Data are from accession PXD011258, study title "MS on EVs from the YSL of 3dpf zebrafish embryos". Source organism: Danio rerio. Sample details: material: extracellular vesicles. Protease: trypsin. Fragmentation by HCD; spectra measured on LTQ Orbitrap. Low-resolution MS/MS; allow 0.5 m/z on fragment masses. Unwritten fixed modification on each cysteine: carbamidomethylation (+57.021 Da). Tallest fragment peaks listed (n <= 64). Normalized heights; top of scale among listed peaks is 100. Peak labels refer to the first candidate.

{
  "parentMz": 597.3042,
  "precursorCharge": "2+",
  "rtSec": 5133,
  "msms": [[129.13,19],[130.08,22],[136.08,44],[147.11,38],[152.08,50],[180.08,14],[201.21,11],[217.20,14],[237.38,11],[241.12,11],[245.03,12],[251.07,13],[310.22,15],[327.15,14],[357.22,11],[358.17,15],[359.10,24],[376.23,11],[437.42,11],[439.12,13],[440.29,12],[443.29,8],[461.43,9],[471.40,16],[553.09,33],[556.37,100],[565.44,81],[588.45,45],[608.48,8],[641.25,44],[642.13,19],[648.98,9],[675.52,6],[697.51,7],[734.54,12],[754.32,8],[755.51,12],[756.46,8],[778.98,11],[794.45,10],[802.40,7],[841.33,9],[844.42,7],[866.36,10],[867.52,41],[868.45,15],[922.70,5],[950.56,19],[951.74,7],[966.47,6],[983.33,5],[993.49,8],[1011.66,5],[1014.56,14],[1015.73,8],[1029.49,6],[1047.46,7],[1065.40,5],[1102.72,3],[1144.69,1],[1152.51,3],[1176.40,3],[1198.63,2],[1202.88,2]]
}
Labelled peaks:
y1 +K 147.11
y2 +Y 310.22
y5 +PFS 641.25
y6 +L 754.32
y7 +L 867.52
y8 +M(ox) 1014.56
b1 +(ac)-H 180.08
b2 +M(ox) 327.15
b8 1047.46
y1-18 129.13
y1-17 130.08
b7-18 866.36
b8-18 1029.49
a1 152.08
precursor-18^2 588.45
immonium Y 136.08
y5 13C 642.13
y7 13C 868.45
y8 13C 1015.73
Top hit: (ac)-HM(ox)LLPFSYK [0.80]